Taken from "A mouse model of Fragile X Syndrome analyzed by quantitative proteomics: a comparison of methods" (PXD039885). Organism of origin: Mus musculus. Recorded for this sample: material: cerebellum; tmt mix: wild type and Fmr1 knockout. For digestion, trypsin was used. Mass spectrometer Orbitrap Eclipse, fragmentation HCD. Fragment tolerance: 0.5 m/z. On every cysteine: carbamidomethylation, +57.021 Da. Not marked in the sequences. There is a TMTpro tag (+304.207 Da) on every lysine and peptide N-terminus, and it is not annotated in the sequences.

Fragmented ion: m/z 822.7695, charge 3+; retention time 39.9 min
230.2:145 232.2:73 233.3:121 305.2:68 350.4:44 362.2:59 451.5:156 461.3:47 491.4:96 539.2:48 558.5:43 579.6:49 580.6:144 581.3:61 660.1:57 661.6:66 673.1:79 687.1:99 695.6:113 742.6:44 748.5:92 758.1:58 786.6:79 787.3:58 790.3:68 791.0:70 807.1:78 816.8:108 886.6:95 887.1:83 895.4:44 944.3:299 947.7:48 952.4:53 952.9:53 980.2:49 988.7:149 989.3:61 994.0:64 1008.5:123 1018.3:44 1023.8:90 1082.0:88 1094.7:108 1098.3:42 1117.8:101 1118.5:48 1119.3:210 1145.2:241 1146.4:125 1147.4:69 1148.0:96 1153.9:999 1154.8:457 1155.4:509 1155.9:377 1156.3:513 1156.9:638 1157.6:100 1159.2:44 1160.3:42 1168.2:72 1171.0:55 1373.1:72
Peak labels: y1 +K (451.5) | y2 +E (580.6) | y3 +D (695.6) | y7 (1023.8) | y8 +A (1094.7) | y16++ (988.7) | b2 +GE (491.4) | b4 +GI (661.6) | b5 +S (748.5) | b10++ (687.1) | b12++ +AA (758.1) | b13++ +G (786.6) | b15++ +AE (886.6) | b16++ +D (944.3) | b17++ +E (1008.5) | prec-H2O+++ (816.8)
Rank 1: GEGISPLREEAAGAEDEK - firm
Matched intensity: 22% | Cleavages seen: 10 of 17 | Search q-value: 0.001 | Protein: Calmodulin-regulated spectrin-associated protein 2 (Camsap2, Q8C1B1) | Taxon: Mus musculus | Residues whose order the peaks leave open: G1-E2, G3-I4, P6-E10, A14-E15